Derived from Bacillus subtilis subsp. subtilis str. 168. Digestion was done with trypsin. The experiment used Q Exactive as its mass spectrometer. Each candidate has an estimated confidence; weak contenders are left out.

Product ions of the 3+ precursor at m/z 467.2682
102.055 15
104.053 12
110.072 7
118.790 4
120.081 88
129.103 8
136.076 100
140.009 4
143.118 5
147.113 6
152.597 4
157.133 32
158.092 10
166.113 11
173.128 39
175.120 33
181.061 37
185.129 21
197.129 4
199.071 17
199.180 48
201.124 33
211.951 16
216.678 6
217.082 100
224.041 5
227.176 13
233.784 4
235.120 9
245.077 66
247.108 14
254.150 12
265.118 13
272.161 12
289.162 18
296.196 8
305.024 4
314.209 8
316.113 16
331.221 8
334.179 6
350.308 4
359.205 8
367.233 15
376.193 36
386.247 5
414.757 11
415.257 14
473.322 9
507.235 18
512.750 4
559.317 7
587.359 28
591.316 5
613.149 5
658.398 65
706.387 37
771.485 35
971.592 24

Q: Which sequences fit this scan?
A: DEALSLIANGLRK, 99%

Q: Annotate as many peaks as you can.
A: 147.113 is y1, 473.322 is y4, 587.359 is y5, 658.398 is y6, 771.485 is y7, 386.247 is y7++, 971.592 is y9, 245.077 is b2, 316.113 is b3, 129.103 is y1-H2O, 217.082 is a2, 254.150 is internal-ALS-H2O, 272.161 is internal-ALS, 296.196 is internal-LSL-H2O, 314.209 is internal-LSL, 102.055 is immonium E

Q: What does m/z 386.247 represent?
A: m/z 386.247 is labelled y7++, which refers to the last 7 residues (IANGLRK), charge 2+.

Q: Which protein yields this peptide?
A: Gamma-glutamyl phosphate reductase (proA, P39821), residues 27 to 39.